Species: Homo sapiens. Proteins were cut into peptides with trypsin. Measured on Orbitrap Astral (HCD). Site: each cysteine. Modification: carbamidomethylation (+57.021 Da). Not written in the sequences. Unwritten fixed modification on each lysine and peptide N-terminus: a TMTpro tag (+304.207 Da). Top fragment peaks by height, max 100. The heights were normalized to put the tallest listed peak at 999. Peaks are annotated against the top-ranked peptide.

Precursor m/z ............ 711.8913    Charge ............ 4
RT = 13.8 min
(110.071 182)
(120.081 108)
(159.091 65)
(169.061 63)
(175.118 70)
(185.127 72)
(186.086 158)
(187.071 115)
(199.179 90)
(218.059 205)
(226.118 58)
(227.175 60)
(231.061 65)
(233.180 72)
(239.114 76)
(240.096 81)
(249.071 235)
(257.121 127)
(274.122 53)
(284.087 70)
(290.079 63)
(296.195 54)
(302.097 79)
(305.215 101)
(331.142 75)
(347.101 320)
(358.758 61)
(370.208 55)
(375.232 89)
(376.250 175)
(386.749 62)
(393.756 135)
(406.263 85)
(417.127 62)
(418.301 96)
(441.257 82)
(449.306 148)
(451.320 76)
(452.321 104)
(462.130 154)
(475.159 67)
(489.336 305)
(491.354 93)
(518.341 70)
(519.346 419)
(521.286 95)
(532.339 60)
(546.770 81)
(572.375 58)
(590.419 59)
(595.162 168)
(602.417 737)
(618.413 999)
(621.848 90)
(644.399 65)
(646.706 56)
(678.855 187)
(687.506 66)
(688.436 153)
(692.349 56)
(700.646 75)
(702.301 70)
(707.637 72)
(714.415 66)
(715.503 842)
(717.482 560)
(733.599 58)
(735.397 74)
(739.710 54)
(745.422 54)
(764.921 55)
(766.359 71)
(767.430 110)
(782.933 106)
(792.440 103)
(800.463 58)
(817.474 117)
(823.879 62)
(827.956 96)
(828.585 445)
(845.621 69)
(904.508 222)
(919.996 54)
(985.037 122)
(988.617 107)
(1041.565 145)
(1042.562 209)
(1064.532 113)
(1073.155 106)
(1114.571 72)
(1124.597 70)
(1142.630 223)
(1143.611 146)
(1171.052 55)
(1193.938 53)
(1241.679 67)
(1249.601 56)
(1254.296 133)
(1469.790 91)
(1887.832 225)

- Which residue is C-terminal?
  R, that is, arginine.

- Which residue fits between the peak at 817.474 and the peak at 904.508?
  Between the peaks lies a gap of 87.034, matching serine (S), for which the residue mass is 87.032.

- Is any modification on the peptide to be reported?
  No modification to report.

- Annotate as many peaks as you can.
  175.118 y1; 375.232 y3; 688.436 y6; 817.474 y7; 904.508 y8; 1041.565 y9; 521.286 y9 2+; 1241.679 y11; 678.855 y12 2+; 1469.790 y13; 735.397 y13 2+; 919.996 y17 2+; 1064.532 y19 2+; 406.263 b1; 519.346 b2; 618.413 b3; 717.482 b4; 1124.597 y10-H2O; 782.933 y14-H2O 2+; 491.354 a2; 590.419 a3; 707.637 precursor-NH3 4+; 257.121 GQA internal; 347.101 CEG internal; 370.208 GQAL internal; 475.159 CEGQ internal; 110.071 immonium H; 305.215 whole tag

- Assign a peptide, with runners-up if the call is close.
  TLVVCEGQALLDVTHSELTVTVR
ID confidence: almost certain
Looks chimeric with: ALLLLCGEDD (2+, m/z 711.88): 249.071 y2; 489.336 b2; 595.162 y5; 602.417 b3; 715.503 b4; 828.585 b5; 988.617 b6